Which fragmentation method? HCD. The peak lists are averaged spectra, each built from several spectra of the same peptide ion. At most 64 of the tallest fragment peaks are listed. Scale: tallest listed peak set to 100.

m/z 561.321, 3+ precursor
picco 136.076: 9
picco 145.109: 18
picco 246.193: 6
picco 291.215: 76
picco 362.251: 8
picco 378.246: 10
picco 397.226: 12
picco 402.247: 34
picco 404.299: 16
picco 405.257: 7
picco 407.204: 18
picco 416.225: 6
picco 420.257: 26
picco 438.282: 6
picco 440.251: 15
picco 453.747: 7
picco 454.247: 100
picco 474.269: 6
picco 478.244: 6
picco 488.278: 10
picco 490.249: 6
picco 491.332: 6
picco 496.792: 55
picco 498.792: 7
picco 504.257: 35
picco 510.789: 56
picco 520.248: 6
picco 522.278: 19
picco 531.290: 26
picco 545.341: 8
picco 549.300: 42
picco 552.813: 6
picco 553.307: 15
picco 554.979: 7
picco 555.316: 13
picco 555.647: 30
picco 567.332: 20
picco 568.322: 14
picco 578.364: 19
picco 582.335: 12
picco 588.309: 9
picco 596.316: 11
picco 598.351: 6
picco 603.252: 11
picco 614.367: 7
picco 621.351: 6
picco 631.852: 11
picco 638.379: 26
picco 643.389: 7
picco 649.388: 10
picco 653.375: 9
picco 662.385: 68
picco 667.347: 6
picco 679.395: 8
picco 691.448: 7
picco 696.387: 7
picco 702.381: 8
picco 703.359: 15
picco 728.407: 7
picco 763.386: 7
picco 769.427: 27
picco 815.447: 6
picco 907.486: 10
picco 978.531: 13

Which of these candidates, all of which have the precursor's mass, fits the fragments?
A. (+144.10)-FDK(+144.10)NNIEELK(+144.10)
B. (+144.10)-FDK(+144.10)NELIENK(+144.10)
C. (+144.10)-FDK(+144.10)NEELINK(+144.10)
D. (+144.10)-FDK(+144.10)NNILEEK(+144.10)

Answer: D

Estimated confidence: 99%
Ions assigned: b5++ 454.25 | y1+ 291.22 | y4+ 662.39 | b6++ 510.79 | y3+ 549.30 | y2-H2O+ 402.25 | prec-NH3+++ 555.65 | y3-H2O+ 531.29 | y8++ 638.38 | y2+ 420.26 | b7++ 567.33 | tag ion 145.11 | b2+ 407.20 | prec-H2O+++ 555.32 | b4++ 397.23 | b8++ 631.85 | b5+ 907.49 | b3+ 679.40 | int K(+144.10)NNI 614.37